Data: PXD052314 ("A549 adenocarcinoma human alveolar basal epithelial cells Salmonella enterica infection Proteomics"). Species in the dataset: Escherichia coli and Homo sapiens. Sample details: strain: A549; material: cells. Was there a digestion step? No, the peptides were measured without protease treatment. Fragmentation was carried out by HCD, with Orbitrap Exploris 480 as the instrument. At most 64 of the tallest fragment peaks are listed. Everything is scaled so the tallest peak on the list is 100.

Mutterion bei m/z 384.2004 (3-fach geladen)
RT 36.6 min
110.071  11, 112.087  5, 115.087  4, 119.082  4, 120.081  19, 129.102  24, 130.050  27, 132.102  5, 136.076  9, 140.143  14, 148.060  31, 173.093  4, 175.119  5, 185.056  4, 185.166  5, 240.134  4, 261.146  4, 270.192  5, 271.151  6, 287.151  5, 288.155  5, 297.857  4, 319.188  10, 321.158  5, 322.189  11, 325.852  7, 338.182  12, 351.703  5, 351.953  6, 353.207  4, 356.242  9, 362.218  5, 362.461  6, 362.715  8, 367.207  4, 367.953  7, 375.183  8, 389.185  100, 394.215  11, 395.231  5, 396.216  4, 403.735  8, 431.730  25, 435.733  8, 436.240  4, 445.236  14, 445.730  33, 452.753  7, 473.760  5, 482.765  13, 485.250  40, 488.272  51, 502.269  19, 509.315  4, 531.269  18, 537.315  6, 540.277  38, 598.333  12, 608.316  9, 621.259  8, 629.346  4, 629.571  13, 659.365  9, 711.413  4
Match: ADRYDRLLE, 0.99
Modifications: none
Chemical formula: C49H79N15O17
Calculated mass: 1149.5778 Da
Error: +1.3 ppm
Share of listed intensity explained: 39%
Bond coverage: 6 of 8
Observed mass: 1149.579 Da
Order not shown by the fragments: R3-D5
Labelled peaks:
110.071  11 (?), 112.087  5 (R-NH3 immonium), 115.087  4 (?), 119.082  4 (?), 120.081  19 (?), 129.102  24 (?), 130.050  27 (y1-H2O), 132.102  5 (?), 136.076  9 (Y immonium), 140.143  14 (?), 148.060  31 (y1), 173.093  4 (?), 175.119  5 (?), 185.056  4 (?), 185.166  5 (?), 240.134  4 (?), 261.146  4 (y2), 270.192  5 (?), 271.151  6 (?), 287.151  5 (?), 288.155  5 (?), 297.857  4 (?), 319.188  10 (?), 321.158  5 (?), 322.189  11 (?), 325.852  7 (?), 338.182  12 (?), 351.703  5 (?), 351.953  6 (?), 353.207  4 (?), 356.242  9 (?), 362.218  5 (?), 362.461  6 (?), 362.715  8 (?), 367.207  4 (?), 367.953  7 (?), 375.183  8 (?), 389.185  100 (b6 2+), 394.215  11 (?), 395.231  5 (?), 396.216  4 (?), 403.735  8 (?), 431.730  25 (?), 435.733  8 (?), 436.240  4 (?), 445.236  14 (?), 445.730  33 (b7 2+), 452.753  7 (?), 473.760  5 (y7-H2O 2+), 482.765  13 (y7 2+), 485.250  40 (?), 488.272  51 (?), 502.269  19 (b8 2+), 509.315  4 (?), 531.269  18 (y8-H2O 2+), 537.315  6 (?), 540.277  38 (y8 2+), 598.333  12 (?), 608.316  9 (?), 621.259  8 (b5), 629.346  4 (?), 629.571  13 (?), 659.365  9 (?), 711.413  4 (?)